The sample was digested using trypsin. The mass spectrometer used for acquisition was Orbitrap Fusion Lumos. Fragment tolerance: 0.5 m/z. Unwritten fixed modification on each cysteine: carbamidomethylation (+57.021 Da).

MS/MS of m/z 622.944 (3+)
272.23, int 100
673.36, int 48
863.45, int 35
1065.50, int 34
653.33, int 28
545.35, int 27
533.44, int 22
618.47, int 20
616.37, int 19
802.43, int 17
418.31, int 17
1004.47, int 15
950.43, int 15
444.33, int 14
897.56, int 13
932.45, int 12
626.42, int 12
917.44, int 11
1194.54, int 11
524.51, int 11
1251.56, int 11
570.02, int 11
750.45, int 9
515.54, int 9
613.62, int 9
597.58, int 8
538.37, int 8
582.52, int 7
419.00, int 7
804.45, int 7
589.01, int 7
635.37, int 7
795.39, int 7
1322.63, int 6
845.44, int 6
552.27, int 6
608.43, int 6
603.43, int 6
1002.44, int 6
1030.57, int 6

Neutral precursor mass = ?
1865.810 Da, calculated as (m/z − 1.00728) × 3.

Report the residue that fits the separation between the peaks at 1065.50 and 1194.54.
The interval measures 129.04 and matches glutamate (E), residue mass 129.04.

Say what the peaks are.
y2	272.23
y7	673.36
b9	863.45
b11	1065.50
b7	653.33
y5	545.35
b11²⁺	533.44
y6	616.37
y8	802.43
y10	1004.47
b10	950.43
y4	444.33
b10-H2O	932.45
b13²⁺	626.42
y9	917.44
b12	1194.54
b11-H2O²⁺	524.51
b13	1251.56
b8	750.45
b6	538.37
b7-H2O	635.37
b14	1322.63
b9-H2O	845.44

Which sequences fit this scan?
TGNGAHDPLSDEGATGDPR
Estimated confidence: high

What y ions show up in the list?
y2, y4, y5, y6, y7, y8, y9 and y10.

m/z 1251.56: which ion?
Peak at m/z 1251.56, assigned b13: the first 13 residues (TGNGAHDPLSDEG), charge 1+.

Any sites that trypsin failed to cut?
No site was missed.

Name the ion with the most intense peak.
At m/z 272.23 the ion is y2, which denotes the last 2 residues (PR), charge 1+.